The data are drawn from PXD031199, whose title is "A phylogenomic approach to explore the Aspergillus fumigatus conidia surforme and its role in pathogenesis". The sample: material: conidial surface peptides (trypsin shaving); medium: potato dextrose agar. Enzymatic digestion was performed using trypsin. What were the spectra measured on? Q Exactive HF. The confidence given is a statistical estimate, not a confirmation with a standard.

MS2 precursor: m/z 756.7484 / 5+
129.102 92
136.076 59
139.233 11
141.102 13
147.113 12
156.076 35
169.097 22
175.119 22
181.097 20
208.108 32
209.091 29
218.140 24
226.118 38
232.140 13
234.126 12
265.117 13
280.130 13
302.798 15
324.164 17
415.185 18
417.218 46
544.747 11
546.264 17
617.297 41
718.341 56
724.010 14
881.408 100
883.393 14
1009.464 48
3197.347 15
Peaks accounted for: 881.408: y8, 136.076: immonium Y, 718.341: y7, 1009.464: y9, 417.218: y4, 617.297: y6, 226.118: b2, 208.108: b2-H2O, 209.091: b2-NH3, 175.119: y1, 169.097: int PA, 546.264: y5, 141.102: int PA-CO, 232.140: y2, 280.130: b3-NH3, 265.117: y5-NH3++
ID: QPAPGSSSYDKQDYRAEYAPSTENKQYTAEGQGR
Confidence in the match: 90%
Other contenders: nothing close
Modifications: none
Molecular formula: C160H239N47O60
Precursor mass error: -1.0 ppm
Explained intensity: 64%
Bond coverage: 9 of 33
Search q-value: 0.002
Observed mass: 3778.706 Da